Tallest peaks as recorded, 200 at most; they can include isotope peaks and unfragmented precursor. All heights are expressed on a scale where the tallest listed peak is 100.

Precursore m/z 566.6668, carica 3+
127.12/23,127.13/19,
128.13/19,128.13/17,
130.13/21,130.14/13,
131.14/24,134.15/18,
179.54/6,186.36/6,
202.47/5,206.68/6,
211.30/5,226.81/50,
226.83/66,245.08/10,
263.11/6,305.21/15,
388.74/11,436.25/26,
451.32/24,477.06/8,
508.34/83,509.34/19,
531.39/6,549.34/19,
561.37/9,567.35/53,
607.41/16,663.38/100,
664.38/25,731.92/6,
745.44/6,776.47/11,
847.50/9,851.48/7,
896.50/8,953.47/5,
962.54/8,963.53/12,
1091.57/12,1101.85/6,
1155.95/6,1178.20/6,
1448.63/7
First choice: (+304.21)-MLNLADEVGK(+304.21), 90%
Mods: a TMTpro tag on the N-terminus and a TMTpro tag on K10
Calculated monoisotopic mass: 1696.9679 Da
Matched intensity: 64%
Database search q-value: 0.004
Precursor neutral mass: 1696.979 Da
Residues whose order the peaks leave open: none
Annotated peaks: reporter = 127.12; reporter = 127.13; reporter = 128.13; reporter = 128.13; reporter = 130.13; reporter = 130.14; reporter = 131.14; reporter = 134.15; int(DE) = 245.08; tag ion = 305.21; b1 = 436.25; y1 = 451.32; y2 = 508.34; y2 M+1 = 509.34; b2 = 549.34; y3 = 607.41; b3 = 663.38; b3 M+1 = 664.38; b4 = 776.47; b5 = 847.50; y5 = 851.48; b6 = 962.54; b7 = 1091.57

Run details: The proteins underwent trypsin digestion. The mass spectrometer was Orbitrap Fusion Lumos.